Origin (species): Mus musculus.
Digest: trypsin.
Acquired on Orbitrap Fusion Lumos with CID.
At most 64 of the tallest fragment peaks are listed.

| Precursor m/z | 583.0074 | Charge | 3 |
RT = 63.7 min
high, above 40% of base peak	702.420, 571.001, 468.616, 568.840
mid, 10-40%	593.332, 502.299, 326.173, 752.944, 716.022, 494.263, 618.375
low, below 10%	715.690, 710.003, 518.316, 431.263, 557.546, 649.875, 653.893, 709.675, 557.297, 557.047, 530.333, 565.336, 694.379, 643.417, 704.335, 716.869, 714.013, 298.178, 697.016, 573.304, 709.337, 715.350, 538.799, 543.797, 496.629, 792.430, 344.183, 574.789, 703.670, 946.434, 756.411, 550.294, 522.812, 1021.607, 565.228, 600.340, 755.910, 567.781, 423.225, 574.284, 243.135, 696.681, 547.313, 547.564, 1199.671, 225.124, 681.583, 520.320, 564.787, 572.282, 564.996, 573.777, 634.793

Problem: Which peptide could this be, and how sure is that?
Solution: ELTPAVTTYKLVINGK (99%)

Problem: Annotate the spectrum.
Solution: 225.124 -> b2-18, 243.135 -> b2, 326.173 -> b3-18, 344.183 -> b3, 423.225 -> b4-18, 431.263 -> y4, 468.616 -> y13^3, 494.263 -> b5-18, 502.299 -> y14^3, 518.316 -> y9^2, 530.333 -> y5, 543.797 -> b10-18^2, 568.840 -> y10^2, 593.332 -> b6-18, 600.340 -> b11-18^2, 618.375 -> y11^2, 643.417 -> y6, 649.875 -> b12-18^2, 653.893 -> y12^2, 694.379 -> b7-18, 702.420 -> y13^2, 752.944 -> y14^2, 1199.671 -> b11-18